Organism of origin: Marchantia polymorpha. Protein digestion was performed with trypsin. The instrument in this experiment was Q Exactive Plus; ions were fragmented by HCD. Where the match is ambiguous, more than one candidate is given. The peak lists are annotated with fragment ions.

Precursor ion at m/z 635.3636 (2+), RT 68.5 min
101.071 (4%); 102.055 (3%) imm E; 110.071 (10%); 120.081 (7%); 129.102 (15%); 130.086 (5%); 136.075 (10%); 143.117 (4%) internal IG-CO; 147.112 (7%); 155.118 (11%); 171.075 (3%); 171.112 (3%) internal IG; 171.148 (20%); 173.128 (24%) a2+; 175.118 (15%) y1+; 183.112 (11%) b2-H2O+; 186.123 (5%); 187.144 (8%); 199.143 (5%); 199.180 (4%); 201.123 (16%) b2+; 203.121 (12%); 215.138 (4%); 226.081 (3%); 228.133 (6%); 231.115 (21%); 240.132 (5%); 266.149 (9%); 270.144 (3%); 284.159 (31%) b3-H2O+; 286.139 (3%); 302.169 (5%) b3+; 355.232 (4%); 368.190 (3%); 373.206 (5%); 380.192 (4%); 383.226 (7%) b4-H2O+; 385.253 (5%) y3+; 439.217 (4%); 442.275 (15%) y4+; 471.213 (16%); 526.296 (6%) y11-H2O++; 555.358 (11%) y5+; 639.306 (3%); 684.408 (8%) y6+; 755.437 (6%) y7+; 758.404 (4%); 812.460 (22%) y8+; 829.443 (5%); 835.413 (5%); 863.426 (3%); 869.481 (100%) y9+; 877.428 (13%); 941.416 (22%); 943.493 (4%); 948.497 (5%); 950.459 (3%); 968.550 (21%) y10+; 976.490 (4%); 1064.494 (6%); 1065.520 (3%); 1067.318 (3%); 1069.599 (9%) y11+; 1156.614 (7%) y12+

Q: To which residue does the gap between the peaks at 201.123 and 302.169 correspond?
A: Delta = 101.046; match: threonine (T) (residue mass 101.048).

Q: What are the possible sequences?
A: LSTVGGAEIGPLR
Certainty: very high, 99%

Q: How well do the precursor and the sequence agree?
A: Expected m/z 635.3617; deviation +3.0 ppm.

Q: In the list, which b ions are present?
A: b2 and b3.